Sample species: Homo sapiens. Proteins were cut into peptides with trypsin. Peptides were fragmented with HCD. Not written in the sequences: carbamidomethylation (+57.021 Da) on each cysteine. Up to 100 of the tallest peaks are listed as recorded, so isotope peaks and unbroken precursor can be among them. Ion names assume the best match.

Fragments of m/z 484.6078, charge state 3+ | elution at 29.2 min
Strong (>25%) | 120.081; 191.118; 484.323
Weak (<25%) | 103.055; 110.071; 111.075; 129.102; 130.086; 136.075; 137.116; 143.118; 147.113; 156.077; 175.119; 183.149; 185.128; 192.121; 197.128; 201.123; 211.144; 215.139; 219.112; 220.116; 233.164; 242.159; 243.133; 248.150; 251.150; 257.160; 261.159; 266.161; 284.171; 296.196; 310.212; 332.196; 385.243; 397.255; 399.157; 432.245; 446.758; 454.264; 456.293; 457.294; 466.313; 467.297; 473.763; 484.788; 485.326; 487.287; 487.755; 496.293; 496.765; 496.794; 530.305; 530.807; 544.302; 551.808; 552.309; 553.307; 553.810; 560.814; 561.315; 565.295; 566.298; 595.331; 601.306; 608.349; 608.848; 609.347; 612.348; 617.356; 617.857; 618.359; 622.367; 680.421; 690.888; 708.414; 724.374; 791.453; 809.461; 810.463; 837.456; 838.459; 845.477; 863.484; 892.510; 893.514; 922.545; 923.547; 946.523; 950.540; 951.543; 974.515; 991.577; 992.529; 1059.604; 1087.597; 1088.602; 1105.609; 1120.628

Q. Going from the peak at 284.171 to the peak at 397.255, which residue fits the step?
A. Gap: 113.084 | Match: leucine or isoleucine (L/I) | Residue mass: 113.084

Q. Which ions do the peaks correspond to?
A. y1 (147.113), y2 (284.171), y3 (397.255), y5 (622.367), y7 (892.510), y7^2 (446.758), y8 (991.577), y8^2 (496.293), y9 (1120.628), y9^2 (560.814), y10^2 (617.356), y11^2 (690.888), b2 (219.112), b3 (332.196), y1-H2O (129.102), y1-NH3 (130.086), y2-H2O (266.161), y9-H2O^2 (551.808), y10-H2O^2 (608.349), a2 (191.118), internal-LE-CO (215.139), internal-FL-CO (233.164), internal-LE (243.133), internal-IH (251.150), internal-FL (261.159), immonium H (110.071), immonium F (120.081), immonium H isotope (111.075), a2 isotope (192.121), b2 isotope (220.116), y8^2 isotope (496.794), y9-H2O^2 isotope (552.309), y9^2 isotope (561.315), y10-H2O^2 isotope (608.848), y10-H2O^2 2nd isotope (609.347), y10^2 isotope (617.857), y10^2 2nd isotope (618.359), y7 isotope (893.514)

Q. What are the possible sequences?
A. AFLEVNRPQIHK
Confidence: very strong, 99%

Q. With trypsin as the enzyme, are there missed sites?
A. None were missed.

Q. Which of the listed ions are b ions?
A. b2 and b3.